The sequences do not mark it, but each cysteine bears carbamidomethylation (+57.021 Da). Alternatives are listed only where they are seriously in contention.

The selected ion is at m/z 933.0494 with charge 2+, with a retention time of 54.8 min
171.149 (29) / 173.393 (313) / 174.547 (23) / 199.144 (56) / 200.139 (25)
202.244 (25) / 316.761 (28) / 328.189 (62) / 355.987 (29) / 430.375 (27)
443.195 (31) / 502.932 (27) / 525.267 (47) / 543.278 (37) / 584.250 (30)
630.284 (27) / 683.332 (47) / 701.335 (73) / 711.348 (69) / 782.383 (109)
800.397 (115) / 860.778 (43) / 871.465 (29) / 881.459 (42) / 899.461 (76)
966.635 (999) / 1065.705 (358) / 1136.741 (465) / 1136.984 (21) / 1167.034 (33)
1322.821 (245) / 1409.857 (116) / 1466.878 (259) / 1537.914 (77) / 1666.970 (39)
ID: VVEAGSWAVPIILELIR - secure
Modified residues: none; Chemical formula: C88H145N21O23; Precursor error: +1.1 ppm; Bond coverage: 8 of 16; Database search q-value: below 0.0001; Protein match: Arginine--tRNA ligase (argS, A0A0D8FYN6); Organism: Ferrimicrobium acidiphilum; Precursor neutral mass: 1864.084 Da; Cleavage: one end was not made by the enzyme; Residues whose order the peaks leave open: P10-R17
Ion assignments:
966.635 y8
1136.741 y10
1065.705 y9
1466.878 y13
1322.821 y11
1409.857 y12
800.397 b8
782.383 b8-H2O
1537.914 y14
899.461 b9
711.348 b7-H2O
328.189 b3
199.144 b2
525.267 b6-H2O
881.459 b9-H2O
1666.970 y15
543.278 b6
871.465 a9
171.149 a2

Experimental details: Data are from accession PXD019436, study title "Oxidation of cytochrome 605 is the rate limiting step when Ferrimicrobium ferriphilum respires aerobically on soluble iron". Organism: Ferrimicrobium acidiphilum DSM 19497. Sample conditions: run type: fraction series; strain: DSM 19497; material: cells; fraction: basic reverse phase fraction 07. The digestion used trypsin. Recorded with HCD fragmentation (instrument: Orbitrap Fusion).